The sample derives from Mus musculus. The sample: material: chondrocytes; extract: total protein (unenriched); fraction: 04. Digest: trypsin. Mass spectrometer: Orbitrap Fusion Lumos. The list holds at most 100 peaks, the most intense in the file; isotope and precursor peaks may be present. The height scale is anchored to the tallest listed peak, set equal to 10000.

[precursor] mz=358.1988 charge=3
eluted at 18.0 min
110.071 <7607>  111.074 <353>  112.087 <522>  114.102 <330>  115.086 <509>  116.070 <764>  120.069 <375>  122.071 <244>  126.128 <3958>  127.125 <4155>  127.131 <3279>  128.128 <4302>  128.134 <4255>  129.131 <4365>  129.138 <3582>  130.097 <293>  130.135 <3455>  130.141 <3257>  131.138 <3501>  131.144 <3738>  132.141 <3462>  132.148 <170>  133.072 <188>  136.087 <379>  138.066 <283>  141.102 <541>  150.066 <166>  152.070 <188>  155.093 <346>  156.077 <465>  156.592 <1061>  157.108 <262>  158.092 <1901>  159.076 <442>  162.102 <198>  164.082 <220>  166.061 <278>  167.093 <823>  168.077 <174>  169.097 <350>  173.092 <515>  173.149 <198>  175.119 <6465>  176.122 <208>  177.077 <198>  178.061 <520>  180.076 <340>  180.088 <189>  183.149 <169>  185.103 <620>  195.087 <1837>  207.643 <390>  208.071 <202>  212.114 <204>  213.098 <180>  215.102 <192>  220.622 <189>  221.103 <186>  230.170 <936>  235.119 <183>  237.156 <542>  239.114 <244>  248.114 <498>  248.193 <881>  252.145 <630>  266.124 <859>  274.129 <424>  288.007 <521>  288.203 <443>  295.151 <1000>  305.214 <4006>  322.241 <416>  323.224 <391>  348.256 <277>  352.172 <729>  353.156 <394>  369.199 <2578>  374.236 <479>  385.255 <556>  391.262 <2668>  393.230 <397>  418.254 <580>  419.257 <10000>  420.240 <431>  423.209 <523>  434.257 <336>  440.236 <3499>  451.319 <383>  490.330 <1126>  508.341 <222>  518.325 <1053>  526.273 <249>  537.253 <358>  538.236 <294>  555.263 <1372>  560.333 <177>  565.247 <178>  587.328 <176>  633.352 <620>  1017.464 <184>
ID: (tmtpro)-NVDAGHR (confident)
Bond coverage: 6 of 6 | Precursor neutral mass: 1071.575 Da | Peptide ends: one end was not made by the enzyme | Stretches of unproven order: none
Explained peaks: Imm-H (110.071), Imm-H+i (111.074), Imm-R-17 (112.087), tag reporter (126.128), tag reporter (127.125), tag reporter (127.131), tag reporter (128.128), tag reporter (128.134), tag reporter (129.131), tag reporter (129.138), tag reporter (130.135), tag reporter (130.141), tag reporter (131.138), tag reporter (131.144), tag reporter (132.141), tag reporter (132.148), y2^2 (156.592), y1-18 (157.108), y1-17 (158.092), internal GH-28 (167.093), y1 (175.119), y1+i (176.122), y3^2 (185.103), internal GH (195.087), internal VD (215.102), y4^2 (220.622), internal AGH (266.124), y2-17 (295.151), tag ion (305.214), y3-17 (352.172), y3 (369.199), a1 (391.262), b1 (419.257), y4-17 (423.209), y4 (440.236), a2 (490.330), b2 (518.325), y5-18 (537.253), y5-17 (538.236), y5 (555.263), b3 (633.352)